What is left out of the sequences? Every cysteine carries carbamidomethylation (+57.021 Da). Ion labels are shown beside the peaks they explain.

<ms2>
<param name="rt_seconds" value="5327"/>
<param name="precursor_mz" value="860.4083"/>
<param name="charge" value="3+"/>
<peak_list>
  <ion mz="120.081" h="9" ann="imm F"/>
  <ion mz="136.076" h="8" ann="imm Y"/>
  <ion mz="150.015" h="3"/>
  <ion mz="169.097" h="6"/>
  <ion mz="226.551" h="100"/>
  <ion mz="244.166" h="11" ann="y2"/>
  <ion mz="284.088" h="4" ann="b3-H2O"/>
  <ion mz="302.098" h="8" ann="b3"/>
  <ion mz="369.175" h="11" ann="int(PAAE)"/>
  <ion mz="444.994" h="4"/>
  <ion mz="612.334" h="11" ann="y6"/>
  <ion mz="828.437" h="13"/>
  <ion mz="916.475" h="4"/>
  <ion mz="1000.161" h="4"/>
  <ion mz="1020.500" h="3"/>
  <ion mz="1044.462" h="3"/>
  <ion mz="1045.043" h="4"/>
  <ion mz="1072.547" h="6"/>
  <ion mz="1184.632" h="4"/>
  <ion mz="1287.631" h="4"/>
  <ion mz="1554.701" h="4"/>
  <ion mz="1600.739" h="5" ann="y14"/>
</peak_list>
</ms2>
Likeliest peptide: EGDILQVSHPYGDFFFDPAAEPK
Certainty: 60%
Neutral mass: 2578.203 Da

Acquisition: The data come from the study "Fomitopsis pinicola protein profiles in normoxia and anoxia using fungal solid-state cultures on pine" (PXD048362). The sample was prepared from Fomitopsis pinicola. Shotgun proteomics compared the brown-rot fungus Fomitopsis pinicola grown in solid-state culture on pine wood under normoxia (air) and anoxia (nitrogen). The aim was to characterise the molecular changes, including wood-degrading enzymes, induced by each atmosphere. Protease: trypsin. MS/MS acquired on Orbitrap Exploris 480.